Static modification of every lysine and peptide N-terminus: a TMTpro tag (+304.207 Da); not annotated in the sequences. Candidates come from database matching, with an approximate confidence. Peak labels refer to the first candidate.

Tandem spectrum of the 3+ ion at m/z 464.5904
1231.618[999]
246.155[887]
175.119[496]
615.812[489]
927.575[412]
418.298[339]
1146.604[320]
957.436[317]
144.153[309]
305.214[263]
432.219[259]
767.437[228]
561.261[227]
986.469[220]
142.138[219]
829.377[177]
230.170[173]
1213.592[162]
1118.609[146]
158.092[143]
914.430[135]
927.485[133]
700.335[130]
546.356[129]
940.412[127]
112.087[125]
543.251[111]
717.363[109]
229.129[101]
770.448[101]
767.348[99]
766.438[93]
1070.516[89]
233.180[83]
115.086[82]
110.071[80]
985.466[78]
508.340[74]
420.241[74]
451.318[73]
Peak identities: y2 = 246.155, y1 = 175.119, b1 = 418.298, b7 = 1146.604, y8-17 = 957.436, whole tag = 305.214, y4 = 432.219, y5 = 561.261, y7-17 = 829.377, a7 = 1118.609, y1-17 = 158.092, y6-17 = 700.335, b2 = 546.356, R-17 immonium = 112.087, y5-18 = 543.251, y6 = 717.363, y2-17 = 229.129
Possible sequences:
  LQEREGEAR [very strong]
Elemental formula: C51[13C]7H99N17[15N]2O20
Monoisotopic mass: 1390.7489 Da
Precursor mass error: +0.3 ppm
Intensity explained: 49%
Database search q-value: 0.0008
Source protein: Rho guanine nucleotide exchange factor 18 (Arhgef18, Q6P9R4)
Observed mass: 1390.749 Da

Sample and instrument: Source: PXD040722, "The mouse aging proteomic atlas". The sample was taken from Mus musculus. The sample was digested using trypsin. Instrument for these spectra: Orbitrap Fusion Lumos.